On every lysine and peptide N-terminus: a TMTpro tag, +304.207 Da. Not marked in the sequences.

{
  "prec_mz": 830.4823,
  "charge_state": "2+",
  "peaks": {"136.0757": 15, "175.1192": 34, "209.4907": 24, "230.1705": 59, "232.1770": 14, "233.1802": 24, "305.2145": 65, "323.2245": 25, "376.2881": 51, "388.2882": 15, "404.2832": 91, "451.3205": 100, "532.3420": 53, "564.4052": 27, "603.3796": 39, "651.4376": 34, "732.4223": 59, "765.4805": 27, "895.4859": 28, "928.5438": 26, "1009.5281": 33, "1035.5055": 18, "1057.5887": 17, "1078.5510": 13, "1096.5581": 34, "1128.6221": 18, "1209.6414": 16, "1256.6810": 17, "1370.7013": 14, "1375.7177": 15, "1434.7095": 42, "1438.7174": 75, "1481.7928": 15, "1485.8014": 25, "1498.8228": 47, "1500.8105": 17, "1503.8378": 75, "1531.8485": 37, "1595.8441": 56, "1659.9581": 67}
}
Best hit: VQAEYNSIK
Confidence in the match: 99%
PTMs: only the fixed ones; Molecular formula: C62[13C]14H124N14[15N]4O22; Calculated monoisotopic mass: 1658.9489 Da; Intensity explained: 57%; Backbone bonds with an ion: 8 of 8; Species: Homo sapiens; Precursor neutral mass: 1658.950 Da; Residues whose order the peaks leave open: none
Labelled peaks: 451.32 y1; 404.28 b1; 1659.96 parent; 305.21 intact tag; 732.42 b4; 532.34 b2; 376.29 a1; 603.38 b3; 1096.56 b7; 651.44 y3; 1009.53 b6; 895.49 b5; 564.41 y2; 765.48 y4; 928.54 y5; 1128.62 y7; 1057.59 y6; 1256.68 y8; 1209.64 b8; 136.08 Y immonium; 1078.55 b7-H2O

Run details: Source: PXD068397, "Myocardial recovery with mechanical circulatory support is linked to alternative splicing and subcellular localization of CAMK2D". The specimen is from Homo sapiens. Enzyme used for proteolysis: trypsin. Instrument for these spectra: Q Exactive HF-X. Processing: isotope clusters collapsed and converted to charge 1; other peaks left as measured.